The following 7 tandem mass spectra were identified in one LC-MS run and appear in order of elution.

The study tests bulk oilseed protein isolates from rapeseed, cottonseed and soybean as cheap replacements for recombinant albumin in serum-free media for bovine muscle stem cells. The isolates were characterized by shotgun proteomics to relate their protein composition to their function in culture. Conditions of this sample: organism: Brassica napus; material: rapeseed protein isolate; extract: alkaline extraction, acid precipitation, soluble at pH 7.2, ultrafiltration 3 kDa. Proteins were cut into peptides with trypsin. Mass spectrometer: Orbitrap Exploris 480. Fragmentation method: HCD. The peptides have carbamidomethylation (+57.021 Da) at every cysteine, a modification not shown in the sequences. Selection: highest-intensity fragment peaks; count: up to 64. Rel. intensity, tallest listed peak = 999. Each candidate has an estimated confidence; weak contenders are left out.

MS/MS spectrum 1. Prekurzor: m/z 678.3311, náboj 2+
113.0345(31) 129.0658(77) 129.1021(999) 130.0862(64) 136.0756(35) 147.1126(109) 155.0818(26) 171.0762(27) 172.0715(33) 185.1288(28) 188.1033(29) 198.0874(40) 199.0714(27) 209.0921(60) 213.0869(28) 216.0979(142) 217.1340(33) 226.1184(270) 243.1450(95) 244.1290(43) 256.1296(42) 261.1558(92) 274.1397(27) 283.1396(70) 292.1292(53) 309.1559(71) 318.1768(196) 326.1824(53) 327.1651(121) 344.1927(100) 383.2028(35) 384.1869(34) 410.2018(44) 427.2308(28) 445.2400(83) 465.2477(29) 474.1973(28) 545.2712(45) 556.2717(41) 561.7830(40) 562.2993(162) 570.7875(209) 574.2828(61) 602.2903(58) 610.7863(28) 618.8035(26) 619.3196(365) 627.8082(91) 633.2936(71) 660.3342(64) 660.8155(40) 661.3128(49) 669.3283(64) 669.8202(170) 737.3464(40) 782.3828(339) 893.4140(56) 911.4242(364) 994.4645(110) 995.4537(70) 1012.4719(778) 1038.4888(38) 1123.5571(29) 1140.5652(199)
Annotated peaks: 129.1021: y1-H2O, 130.0862: y1-NH3, 136.0756: immonium Y, 147.1126: y1, 155.0818: internal-GP, 172.0715: internal-GN, 188.1033: a2, 198.0874: b2-H2O, 199.0714: b2-NH3, 216.0979: b2, 243.1450: y2-H2O, 244.1290: y2-NH3, 261.1558: y2, 318.1768: y3, 326.1824: b3-H2O, 327.1651: b3-NH3, 344.1927: b3, 427.2308: b4-H2O, 445.2400: b4, 465.2477: y4, 545.2712: y5-NH3, 556.2717: b5-H2O, 561.7830: y10-H2O²⁺, 562.2993: y5, 570.7875: y10²⁺, 574.2828: b5, 602.2903: y6-NH3, 618.8035: y11-H2O²⁺, 619.3196: y6, 627.8082: y11²⁺, 669.3283: precursor-H2O²⁺, 669.8202: precursor-NH3²⁺, 737.3464: b6, 782.3828: y7, 893.4140: y8-H2O, 911.4242: y8, 994.4645: y9-H2O, 995.4537: y9-NH3, 1012.4719: y9, 1038.4888: b9, 1140.5652: y10
Rank 1: TNKTEYGPFGNK (99%)
Measured neutral mass: 1354.648 Da
Order not shown by the fragments: none

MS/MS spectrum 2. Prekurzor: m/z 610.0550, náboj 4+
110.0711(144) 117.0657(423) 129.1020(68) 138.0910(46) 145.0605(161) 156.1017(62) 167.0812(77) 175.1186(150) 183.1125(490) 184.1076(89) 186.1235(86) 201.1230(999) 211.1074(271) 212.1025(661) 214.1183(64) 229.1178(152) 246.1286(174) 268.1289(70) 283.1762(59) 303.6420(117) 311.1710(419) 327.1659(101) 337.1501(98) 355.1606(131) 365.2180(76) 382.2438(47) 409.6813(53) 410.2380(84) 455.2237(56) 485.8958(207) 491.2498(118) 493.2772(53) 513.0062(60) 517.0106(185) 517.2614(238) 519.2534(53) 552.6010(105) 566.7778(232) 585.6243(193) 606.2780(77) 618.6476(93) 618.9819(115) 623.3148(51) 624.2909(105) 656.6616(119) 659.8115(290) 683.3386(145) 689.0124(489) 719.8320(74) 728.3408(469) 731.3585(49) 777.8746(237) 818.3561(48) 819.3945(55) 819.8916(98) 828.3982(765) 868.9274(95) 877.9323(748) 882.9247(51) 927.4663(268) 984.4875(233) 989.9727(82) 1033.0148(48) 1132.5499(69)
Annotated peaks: 110.0711: immonium H, 117.0657: internal-GS-CO, 145.0605: internal-GS, 175.1186: y1, 184.1076: internal-PN-CO, 186.1235: internal-NV-CO, 201.1230: a2, 211.1074: b2-H2O, 212.1025: internal-PN, 214.1183: internal-NV, 229.1178: b2, 246.1286: y3²⁺, 268.1289: b3-H2O, 303.6420: y4²⁺, 311.1710: internal-PNV, 355.1606: b4-H2O, 409.6813: y6²⁺, 410.2380: internal-PNVV, 485.8958: y12³⁺, 491.2498: y3, 552.6010: y14³⁺, 566.7778: y9²⁺, 585.6243: y15³⁺, 606.2780: y4, 618.6476: y16³⁺, 618.9819: y16³⁺ iso1, 624.2909: y10²⁺, 656.6616: y17³⁺, 659.8115: y11²⁺, 683.3386: b7, 689.0124: y18³⁺, 719.8320: y12-NH3²⁺, 728.3408: y12²⁺, 777.8746: y13²⁺, 818.3561: y6, 819.3945: y14-H2O²⁺, 819.8916: y14-NH3²⁺, 828.3982: y14²⁺, 868.9274: y15-H2O²⁺, 877.9323: y15²⁺, 927.4663: y16²⁺, 984.4875: y17²⁺, 1033.0148: y18²⁺, 1132.5499: y9
Rank 1: EVGSPNVVTVHADVSKPDDCRR (99%)
Measured neutral mass: 2436.191 Da
Order not shown by the fragments: E1-V2, G3-S4, V14-K16, P17-D18, C20-R21

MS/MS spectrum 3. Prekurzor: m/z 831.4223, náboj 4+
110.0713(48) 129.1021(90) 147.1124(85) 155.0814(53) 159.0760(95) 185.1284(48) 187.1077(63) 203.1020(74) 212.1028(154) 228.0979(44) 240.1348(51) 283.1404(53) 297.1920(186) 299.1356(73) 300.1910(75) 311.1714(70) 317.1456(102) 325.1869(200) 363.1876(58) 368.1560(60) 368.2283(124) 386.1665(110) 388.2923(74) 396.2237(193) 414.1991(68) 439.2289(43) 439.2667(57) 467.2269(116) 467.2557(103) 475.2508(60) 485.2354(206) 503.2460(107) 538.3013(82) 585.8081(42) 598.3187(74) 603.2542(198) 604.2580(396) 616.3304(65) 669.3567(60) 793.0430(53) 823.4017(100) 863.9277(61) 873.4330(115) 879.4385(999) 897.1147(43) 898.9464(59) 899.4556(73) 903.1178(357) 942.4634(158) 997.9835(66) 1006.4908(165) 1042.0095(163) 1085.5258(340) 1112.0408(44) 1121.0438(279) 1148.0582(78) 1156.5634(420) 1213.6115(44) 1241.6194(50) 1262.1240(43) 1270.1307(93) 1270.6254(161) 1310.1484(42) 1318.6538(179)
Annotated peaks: 110.0713: immonium H, 129.1021: y1-H2O, 147.1124: y1, 155.0814: internal-PG, 159.0760: b2, 185.1284: internal-IA, 187.1077: internal-SV, 212.1028: internal-PGG, 283.1404: internal-APGG, 299.1356: b4-H2O, 300.1910: internal-SVI, 317.1456: b4, 325.1869: internal-PGGI, 386.1665: b5-H2O, 388.2923: y3, 396.2237: internal-PGGIA, 475.2508: a6, 485.2354: b6-H2O, 503.2460: b6, 598.3187: b7-H2O, 616.3304: b7, 669.3567: b8-H2O, 879.4385: y26³⁺, 898.9464: y16²⁺, 899.4556: y16²⁺ iso1, 903.1178: y27³⁺, 942.4634: y17²⁺, 997.9835: y18-NH3²⁺, 1006.4908: y18²⁺, 1042.0095: y19²⁺, 1085.5258: y20²⁺, 1112.0408: y21-H2O²⁺, 1121.0438: y21²⁺, 1148.0582: y22-NH3²⁺, 1156.5634: y22²⁺, 1241.6194: y24²⁺, 1270.1307: y25²⁺, 1270.6254: y25²⁺ iso1, 1310.1484: y26-NH3²⁺, 1318.6538: y26²⁺
Rank 1: ASGTSVIAPGGIAASAQSAANHNATVDRDEDKIK (90%)
Protein: BnaC05g29980D protein (BnaC05g29980D, A0A078HIJ9)
Position in protein: 169-202
Measured neutral mass: 3321.660 Da
Order not shown by the fragments: A1-S2, G3-T4, S5-V6, G11-I12, A19-D31, K32-I33

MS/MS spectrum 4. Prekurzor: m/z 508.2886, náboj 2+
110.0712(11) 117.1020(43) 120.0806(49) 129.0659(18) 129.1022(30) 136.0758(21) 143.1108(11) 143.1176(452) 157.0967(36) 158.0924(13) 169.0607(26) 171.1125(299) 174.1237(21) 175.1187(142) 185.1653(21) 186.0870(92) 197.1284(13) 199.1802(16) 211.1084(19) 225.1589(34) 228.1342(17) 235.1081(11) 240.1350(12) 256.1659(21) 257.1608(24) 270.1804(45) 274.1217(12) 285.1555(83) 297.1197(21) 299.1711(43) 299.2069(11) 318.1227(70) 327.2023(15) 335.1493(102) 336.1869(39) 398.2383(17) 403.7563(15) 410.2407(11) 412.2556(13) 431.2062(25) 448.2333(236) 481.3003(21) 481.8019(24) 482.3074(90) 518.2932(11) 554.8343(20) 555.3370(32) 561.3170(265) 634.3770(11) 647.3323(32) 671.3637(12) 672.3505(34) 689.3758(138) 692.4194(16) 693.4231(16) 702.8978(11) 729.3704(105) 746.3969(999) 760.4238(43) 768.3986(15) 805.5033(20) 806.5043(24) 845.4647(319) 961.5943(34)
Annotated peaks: 129.1022: internal-VG-CO, 143.1176: a2, 157.0967: internal-VG, 158.0924: y1-NH3, 171.1125: b2, 175.1187: y1, 186.0870: internal-GQ, 270.1804: b3, 274.1217: internal-IC, 285.1555: internal-VGQ, 299.1711: internal-GQI, 299.2069: a4, 318.1227: y2-NH3, 327.2023: b4, 335.1493: y2, 398.2383: internal-LVGQ, 412.2556: internal-GQII, 431.2062: y3-NH3, 448.2333: y3, 561.3170: y4, 672.3505: y5-NH3, 689.3758: y5, 729.3704: y6-NH3, 746.3969: y6, 845.4647: y7
Rank 1: GLVGQIICR (99%)
Protein: Nucleoside diphosphate kinase (BnaA08g00390D, A0A078HV31)
Position in protein: 16-24
Measured neutral mass: 1014.563 Da
Order not shown by the fragments: G1-L2

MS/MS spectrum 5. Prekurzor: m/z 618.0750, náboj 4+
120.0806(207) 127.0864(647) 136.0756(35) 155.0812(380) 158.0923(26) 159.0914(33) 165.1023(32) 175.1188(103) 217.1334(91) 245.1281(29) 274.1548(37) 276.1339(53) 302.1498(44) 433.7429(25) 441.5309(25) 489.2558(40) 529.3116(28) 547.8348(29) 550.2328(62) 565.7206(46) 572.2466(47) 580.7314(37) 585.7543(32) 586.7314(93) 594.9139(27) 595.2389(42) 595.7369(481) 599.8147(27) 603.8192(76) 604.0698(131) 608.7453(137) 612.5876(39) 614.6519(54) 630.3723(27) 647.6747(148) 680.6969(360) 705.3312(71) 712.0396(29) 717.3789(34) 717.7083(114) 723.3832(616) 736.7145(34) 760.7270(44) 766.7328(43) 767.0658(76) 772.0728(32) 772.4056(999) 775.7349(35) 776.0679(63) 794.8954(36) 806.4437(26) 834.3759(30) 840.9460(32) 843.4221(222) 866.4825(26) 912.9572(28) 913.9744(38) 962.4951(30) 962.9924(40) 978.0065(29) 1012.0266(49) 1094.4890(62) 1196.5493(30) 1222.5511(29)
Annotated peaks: 120.0806: immonium F, 127.0864: a2, 136.0756: immonium Y, 155.0812: b2, 158.0923: y1-NH3, 159.0914: immonium W, 175.1188: y1, 217.1334: internal-PF-CO, 245.1281: internal-PF, 274.1548: a3, 276.1339: internal-FQ, 302.1498: b3, 489.2558: y3, 603.8192: y19⁴⁺, 604.0698: y19⁴⁺ iso1, 614.6519: y14³⁺, 647.6747: y15³⁺, 680.6969: y16³⁺, 705.3312: y5, 723.3832: y17³⁺, 772.4056: y18³⁺, 794.8954: y12²⁺, 834.3759: y6, 843.4221: y13²⁺, 912.9572: y14-NH3²⁺, 962.4951: y15-NH3²⁺, 962.9924: y15-NH3²⁺ iso1, 1012.0266: y16-NH3²⁺, 1094.4890: y8, 1222.5511: y9
Rank 1: GPFQVVRPPLRQPYESEQWR (99%)
Measured neutral mass: 2468.271 Da
Order not shown by the fragments: P9-R11, P13-Y14, S16-E17, Q18-W19

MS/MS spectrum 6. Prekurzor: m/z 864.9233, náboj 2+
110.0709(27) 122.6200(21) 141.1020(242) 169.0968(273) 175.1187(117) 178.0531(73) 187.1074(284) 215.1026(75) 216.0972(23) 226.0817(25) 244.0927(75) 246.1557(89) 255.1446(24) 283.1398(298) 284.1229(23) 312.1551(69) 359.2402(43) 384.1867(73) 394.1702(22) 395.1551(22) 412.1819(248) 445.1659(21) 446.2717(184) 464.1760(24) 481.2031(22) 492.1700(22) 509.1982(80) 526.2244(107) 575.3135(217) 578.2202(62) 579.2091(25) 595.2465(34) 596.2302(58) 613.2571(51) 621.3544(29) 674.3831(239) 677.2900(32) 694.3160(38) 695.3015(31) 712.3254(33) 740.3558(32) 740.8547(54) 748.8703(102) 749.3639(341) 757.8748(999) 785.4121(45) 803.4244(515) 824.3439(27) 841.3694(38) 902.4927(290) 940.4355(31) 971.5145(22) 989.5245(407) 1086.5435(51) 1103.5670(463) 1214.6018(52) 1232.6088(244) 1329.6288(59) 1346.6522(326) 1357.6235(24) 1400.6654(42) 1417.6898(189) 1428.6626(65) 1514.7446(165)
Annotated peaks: 141.1020: internal-PA-CO, 169.0968: internal-PA, 175.1187: y1, 187.1074: a2, 215.1026: b2, 216.0972: internal-NE-CO, 226.0817: internal-NE-H2O, 244.0927: internal-NE, 246.1557: y2, 283.1398: internal-PAN, 312.1551: b3, 359.2402: y3, 412.1819: internal-PANE, 445.1659: internal-NENS, 446.2717: y4, 526.2244: internal-PANEN, 575.3135: y5, 613.2571: internal-PANENS, 674.3831: y6, 748.8703: y14-H2O²⁺, 749.3639: y14-NH3²⁺, 757.8748: y14²⁺, 785.4121: y7-H2O, 803.4244: y7, 902.4927: y8, 971.5145: y9-H2O, 989.5245: y9, 1086.5435: y10-NH3, 1103.5670: y10, 1214.6018: y11-H2O, 1232.6088: y11, 1329.6288: y12-NH3, 1346.6522: y12, 1400.6654: y13-NH3, 1417.6898: y13, 1514.7446: y14
Rank 1: DVPANENSVEVESLAR (99%)
Measured neutral mass: 1727.832 Da
Order not shown by the fragments: D1-V2

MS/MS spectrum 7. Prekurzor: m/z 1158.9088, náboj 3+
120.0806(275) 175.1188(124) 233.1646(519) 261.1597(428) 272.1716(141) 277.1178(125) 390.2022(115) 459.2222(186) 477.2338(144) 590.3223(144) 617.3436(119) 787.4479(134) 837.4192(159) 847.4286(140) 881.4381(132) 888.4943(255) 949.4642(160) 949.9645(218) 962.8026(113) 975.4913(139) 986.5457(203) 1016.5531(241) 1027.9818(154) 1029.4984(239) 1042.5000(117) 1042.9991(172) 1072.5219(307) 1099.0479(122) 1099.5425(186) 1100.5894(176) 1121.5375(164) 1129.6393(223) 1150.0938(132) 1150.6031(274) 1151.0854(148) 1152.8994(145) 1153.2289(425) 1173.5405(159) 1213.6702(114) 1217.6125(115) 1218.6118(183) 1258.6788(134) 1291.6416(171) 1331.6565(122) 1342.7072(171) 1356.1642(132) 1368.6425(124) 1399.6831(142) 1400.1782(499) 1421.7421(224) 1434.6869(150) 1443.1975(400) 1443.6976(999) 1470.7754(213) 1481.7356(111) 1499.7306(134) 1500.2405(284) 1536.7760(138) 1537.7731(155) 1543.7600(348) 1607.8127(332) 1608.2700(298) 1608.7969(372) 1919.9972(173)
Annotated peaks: 120.0806: immonium F, 175.1188: y1, 233.1646: a2, 261.1597: b2, 272.1716: y2, 277.1178: internal-FE, 390.2022: b3, 459.2222: b4-H2O, 477.2338: b4, 590.3223: b5, 617.3436: y5, 787.4479: y7, 837.4192: y14²⁺, 888.4943: y8, 949.4642: y16²⁺, 949.9645: y16²⁺ iso1, 1016.5531: y9, 1042.5000: y17²⁺, 1042.9991: y17²⁺ iso1, 1099.0479: y18²⁺, 1099.5425: y18²⁺ iso1, 1129.6393: y10, 1152.8994: precursor-H2O³⁺, 1153.2289: precursor-NH3³⁺, 1173.5405: b19²⁺, 1218.6118: y20-NH3²⁺, 1258.6788: y11, 1291.6416: y21²⁺, 1356.1642: y22²⁺, 1399.6831: y23²⁺, 1421.7421: y12, 1434.6869: y24-NH3²⁺, 1443.1975: y24²⁺, 1443.6976: y24²⁺ iso1, 1499.7306: y25²⁺, 1500.2405: y25²⁺ iso1, 1536.7760: y13, 1537.7731: y13 iso1
Rank 1: LFESLSSEEQKLWHSHDYEIQTGLLMTPR (99%)
Measured neutral mass: 3473.705 Da
Order not shown by the fragments: L1-F2, E9-K11, H14-S15, G23-L24, L25-T27